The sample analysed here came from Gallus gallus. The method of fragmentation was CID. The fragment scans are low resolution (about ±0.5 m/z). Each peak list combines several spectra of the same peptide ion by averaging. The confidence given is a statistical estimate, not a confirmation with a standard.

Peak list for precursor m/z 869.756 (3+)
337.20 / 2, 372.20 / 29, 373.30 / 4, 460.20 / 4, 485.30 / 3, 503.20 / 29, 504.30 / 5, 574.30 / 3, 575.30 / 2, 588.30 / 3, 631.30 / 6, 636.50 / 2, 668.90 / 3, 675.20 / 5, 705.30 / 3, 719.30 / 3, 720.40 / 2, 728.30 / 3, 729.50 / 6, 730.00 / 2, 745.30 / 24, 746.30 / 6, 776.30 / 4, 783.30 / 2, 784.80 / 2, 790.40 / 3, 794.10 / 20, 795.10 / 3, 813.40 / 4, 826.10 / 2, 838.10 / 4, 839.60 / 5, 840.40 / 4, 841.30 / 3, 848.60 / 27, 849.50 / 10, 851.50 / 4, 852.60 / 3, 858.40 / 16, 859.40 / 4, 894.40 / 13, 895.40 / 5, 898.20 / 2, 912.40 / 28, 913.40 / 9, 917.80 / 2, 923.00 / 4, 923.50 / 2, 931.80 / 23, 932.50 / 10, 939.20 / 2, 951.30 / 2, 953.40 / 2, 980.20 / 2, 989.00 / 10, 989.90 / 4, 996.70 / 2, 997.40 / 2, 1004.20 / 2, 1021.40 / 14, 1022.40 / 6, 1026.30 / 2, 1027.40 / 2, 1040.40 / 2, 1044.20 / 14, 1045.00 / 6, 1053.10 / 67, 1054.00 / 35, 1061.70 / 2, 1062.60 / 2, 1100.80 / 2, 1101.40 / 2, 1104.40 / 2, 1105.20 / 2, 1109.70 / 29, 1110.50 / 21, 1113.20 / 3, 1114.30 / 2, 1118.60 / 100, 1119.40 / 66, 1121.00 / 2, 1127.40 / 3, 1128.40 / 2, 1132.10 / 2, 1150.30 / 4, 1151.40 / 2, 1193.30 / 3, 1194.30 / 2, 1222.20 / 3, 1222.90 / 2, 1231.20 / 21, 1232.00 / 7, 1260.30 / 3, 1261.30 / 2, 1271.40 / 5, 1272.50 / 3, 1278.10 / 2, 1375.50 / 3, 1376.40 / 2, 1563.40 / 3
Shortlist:
- EGELRIDVPFDWEYINQMPQK 99%
Modifications: none
Explained intensity: 60%
Backbone bonds with an ion: 11 of 20
Source protein: Apolipoprotein B (APOB, P11682)
Organism: Gallus gallus
Order not fixed by the main ion series: E1-D7, P9-D11, P19-Q20
Matched peaks: {"y3": 372.20, "y4": 503.20, "y4 13C": 504.30, "y5": 631.30, "y10 2+": 668.90, "y6-NH3": 728.30, "b12 2+": 729.50, "y6": 745.30, "y6 13C": 746.30, "b13 2+": 794.10, "b7": 813.40, "y13 2+": 848.60, "y7": 858.40, "y7 13C": 859.40, "b8-H2O": 894.40, "b8": 912.40, "b8 13C": 913.40, "b15 2+": 931.80, "b16 2+": 989.00, "y8": 1021.40, "y8 13C": 1022.40, "b17-H2O 2+": 1044.20, "b17 2+": 1053.10, "b18-H2O 2+": 1109.70, "b18 2+": 1118.60, "b20 2+": 1231.20}